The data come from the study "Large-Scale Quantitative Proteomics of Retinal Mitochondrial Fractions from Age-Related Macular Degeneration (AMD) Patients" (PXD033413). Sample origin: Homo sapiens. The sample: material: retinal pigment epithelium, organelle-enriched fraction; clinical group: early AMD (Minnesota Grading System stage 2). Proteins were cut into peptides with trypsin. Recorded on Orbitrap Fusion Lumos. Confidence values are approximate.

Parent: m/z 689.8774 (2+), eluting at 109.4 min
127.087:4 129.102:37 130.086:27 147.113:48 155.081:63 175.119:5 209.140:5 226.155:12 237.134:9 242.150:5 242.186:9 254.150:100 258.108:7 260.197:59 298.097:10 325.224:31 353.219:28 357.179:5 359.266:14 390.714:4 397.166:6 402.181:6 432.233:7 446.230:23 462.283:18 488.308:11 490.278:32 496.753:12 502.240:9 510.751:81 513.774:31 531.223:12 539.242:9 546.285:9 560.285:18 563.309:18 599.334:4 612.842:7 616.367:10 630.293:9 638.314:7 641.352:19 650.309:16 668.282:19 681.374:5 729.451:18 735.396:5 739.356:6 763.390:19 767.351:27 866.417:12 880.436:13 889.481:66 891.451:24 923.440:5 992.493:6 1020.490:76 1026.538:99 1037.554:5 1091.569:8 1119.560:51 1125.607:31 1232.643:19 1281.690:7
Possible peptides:
1) PGVVHC(+57.02)LQEVLK - 99%
Formula: C61H103N17O17S
Monoisotopic mass: 1377.7439 Da
Intensity explained: 90%
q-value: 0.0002
Protein match: Retinol-binding protein 3 (RBP3, P10745)
Organism: Homo sapiens
Precursor neutral mass: 1377.740 Da
Residues the ladder does not order: none
What each peak is:
127.087 → a2
129.102 → y1-H2O
130.086 → y1-NH3
147.113 → y1
155.081 → b2
209.140 → internal-VH-CO
226.155 → a3
237.134 → internal-VH
242.150 → internal-LQ
242.186 → y2-H2O
254.150 → b3
258.108 → internal-QE
260.197 → y2
298.097 → internal-HC(+57.02)
325.224 → a4
353.219 → b4
357.179 → internal-QEV
359.266 → y3
397.166 → internal-VHC(+57.02)
402.181 → internal-C(+57.02)LQ
446.230 → b8++
462.283 → a5
488.308 → y4
490.278 → b5
502.240 → b9-NH3++
510.751 → b9++
513.774 → y8++
531.223 → internal-C(+57.02)LQE
539.242 → internal-HC(+57.02)LQ
560.285 → b10++
563.309 → y9++
599.334 → y5-NH3
612.842 → y10++
616.367 → y5
641.352 → y11++
650.309 → b6
729.451 → y6
735.396 → a7
763.390 → b7
889.481 → y7
891.451 → b8
992.493 → a9
1020.490 → b9
1026.538 → y8
1091.569 → a10
1119.560 → b10
1125.607 → y9
1232.643 → b11
1281.690 → y11